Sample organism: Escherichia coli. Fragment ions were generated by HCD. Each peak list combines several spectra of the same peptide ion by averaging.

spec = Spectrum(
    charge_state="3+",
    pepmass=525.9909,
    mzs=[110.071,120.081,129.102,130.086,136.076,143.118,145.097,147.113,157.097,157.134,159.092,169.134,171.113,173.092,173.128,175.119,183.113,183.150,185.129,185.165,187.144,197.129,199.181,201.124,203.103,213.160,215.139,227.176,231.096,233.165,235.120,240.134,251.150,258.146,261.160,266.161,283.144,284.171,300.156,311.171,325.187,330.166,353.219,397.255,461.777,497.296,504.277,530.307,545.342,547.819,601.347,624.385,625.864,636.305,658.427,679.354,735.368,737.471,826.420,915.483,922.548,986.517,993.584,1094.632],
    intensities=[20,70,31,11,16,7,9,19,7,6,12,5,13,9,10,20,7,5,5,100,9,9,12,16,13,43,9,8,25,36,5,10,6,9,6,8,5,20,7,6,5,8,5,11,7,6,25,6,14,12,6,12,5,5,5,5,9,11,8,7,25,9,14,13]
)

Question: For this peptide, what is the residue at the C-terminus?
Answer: The residue is lysine (K).

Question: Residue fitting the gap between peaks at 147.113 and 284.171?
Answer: Difference 137.058, in line with histidine (H) (residue mass 137.059).

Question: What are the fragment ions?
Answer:
y1 +K 147.113
y2 +H 284.171
y3 +L 397.255
y5 +NL 624.385
y6 +I 737.471
y8 +GQ 922.548
y8++ 461.777
y9 +A 993.584
y9++ 497.296
y10 +T 1094.632
y10++ 547.819
y12++ +GV 625.864
b2 +LV 213.160
y1-H2O 129.102
y1-NH3 130.086
y2-H2O 266.161
a2 185.165
int GVT-H2O 240.134
int GVT 258.146
imm(H) 110.071

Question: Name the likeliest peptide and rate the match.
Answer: LVLGVTAGQINLLHK
Probability correct: 99%

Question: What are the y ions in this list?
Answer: y1, y2, y3, y5, y6, y8, y9, y10 and y12.

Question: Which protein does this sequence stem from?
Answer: Flagellar protein FliO (fliO, P22586), residues 78 to 92.

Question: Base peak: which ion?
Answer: The peak at m/z 185.165 comes from a2, that is, the first 2 residues (LV), charge 1+, minus CO.

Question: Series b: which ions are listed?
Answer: b2.